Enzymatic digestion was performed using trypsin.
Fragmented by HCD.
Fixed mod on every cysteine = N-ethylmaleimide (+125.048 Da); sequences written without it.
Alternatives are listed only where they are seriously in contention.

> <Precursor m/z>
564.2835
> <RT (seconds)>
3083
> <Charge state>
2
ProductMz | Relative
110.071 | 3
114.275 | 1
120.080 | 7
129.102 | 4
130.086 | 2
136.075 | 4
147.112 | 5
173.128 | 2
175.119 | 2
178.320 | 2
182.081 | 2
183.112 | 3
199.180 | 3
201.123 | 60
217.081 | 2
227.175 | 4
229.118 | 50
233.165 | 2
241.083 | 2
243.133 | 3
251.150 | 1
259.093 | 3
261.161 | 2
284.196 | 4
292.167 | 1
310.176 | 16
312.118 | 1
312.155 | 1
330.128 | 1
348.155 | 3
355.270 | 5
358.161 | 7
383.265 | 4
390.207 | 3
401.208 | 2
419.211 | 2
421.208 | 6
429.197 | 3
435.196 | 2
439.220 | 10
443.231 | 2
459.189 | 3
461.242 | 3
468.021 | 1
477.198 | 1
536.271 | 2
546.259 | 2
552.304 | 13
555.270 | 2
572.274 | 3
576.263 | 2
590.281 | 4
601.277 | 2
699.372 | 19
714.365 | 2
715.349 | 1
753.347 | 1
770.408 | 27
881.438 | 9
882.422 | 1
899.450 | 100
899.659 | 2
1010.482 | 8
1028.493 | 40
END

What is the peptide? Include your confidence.
VEEAFLEYK
Match confidence: confident
Could also be: nothing close

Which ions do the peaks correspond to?
y7 at 899.450 | a2 at 201.123 | b2 at 229.118 | y8 at 1028.493 | y6 at 770.408 | y5 at 699.372 | y2 at 310.176 | y4 at 552.304 | y3 at 439.220 | y7-H2O at 881.438 | y8-H2O at 1010.482 | b3 at 358.161 | imm F at 120.080 | y3-H2O at 421.208 | y1 at 147.112 | y1-H2O at 129.102 | imm Y at 136.075 | b4 at 429.197 | internal-EAF at 348.155 | internal-EAFL at 461.242 | internal-EE at 259.093 | internal-LE at 243.133 | internal-EE-H2O at 241.083 | y1-NH3 at 130.086 | internal-FL at 261.161 | internal-FL-CO at 233.165 | b5 at 576.263 | internal-EEAF at 477.198 | y2-H2O at 292.167 | y7-NH3 at 882.422 | internal-EEA-H2O at 312.118 | internal-EEA at 330.128

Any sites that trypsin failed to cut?
No missed sites.

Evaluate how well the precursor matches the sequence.
theoretical_mz=564.2846; error=-1.9 ppm.

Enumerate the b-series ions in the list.
b2, b3, b4 and b5.